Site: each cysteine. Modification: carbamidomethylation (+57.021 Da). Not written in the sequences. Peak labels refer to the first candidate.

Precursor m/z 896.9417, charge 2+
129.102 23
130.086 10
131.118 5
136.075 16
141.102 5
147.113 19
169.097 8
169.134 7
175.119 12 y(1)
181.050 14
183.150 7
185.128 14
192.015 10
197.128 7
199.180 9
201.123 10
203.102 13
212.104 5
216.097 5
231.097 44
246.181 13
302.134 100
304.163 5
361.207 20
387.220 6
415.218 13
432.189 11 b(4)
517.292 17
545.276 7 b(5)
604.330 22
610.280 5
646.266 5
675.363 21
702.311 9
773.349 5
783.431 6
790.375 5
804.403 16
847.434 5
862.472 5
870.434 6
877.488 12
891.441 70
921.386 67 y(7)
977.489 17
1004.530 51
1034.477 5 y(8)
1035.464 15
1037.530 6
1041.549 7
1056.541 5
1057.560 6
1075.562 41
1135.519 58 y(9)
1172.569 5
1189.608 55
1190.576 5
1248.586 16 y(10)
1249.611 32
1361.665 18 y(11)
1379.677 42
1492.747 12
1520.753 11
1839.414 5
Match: LCSALITLPCESCLR, highly likely, 85%; alternatively none of these, less likely, 15%
Mass error: +0.4 ppm
Matched intensity: 18%
From protein: Uncharacterized protein (SMACR_03655, A0A8S8ZZW3)
Residues: 462-476
Residues the ladder does not order: L1-A4, P9-L14

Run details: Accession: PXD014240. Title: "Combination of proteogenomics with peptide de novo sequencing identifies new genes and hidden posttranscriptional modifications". Sample origin: Sordaria macrospora. Experimental condition: strain: R19027 (wild type); genotype: wild type; genome: PRJNA391581; material: mycelium; time: 7 days; medium: BMM liquid medium; method: trypsin digestion, pH 8. Enzyme used for proteolysis: trypsin.